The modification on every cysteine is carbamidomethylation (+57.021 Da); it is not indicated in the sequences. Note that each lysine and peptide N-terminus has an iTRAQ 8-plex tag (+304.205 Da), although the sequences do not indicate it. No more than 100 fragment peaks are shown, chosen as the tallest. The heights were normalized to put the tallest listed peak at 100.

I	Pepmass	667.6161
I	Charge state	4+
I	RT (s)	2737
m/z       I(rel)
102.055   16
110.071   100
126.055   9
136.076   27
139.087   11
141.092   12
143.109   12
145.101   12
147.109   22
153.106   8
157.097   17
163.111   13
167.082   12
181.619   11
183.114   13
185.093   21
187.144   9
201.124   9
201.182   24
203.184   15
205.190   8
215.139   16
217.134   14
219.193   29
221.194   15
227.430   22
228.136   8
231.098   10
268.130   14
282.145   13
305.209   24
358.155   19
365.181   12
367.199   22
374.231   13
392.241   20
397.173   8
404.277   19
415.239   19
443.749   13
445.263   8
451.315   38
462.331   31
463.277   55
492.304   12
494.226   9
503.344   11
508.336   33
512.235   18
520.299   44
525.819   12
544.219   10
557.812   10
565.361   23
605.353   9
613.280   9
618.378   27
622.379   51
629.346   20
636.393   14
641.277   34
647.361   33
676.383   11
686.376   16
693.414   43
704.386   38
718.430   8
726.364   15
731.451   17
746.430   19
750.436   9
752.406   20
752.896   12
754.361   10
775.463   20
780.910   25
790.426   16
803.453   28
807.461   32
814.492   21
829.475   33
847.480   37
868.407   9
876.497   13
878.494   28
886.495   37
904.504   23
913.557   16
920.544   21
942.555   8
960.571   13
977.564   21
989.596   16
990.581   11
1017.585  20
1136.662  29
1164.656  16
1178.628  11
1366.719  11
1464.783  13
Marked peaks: none made
Proposed peptide: unassigned
Observed mass: 2666.435 Da

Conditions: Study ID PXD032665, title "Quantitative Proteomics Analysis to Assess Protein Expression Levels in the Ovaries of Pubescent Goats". Sample organism: Capra hircus. Experimental condition: strain: Anhui white goat; material: ovary; itraq mix: prepubertal and pubertal ovaries. Enzyme: trypsin. Spectra from Q Exactive HF.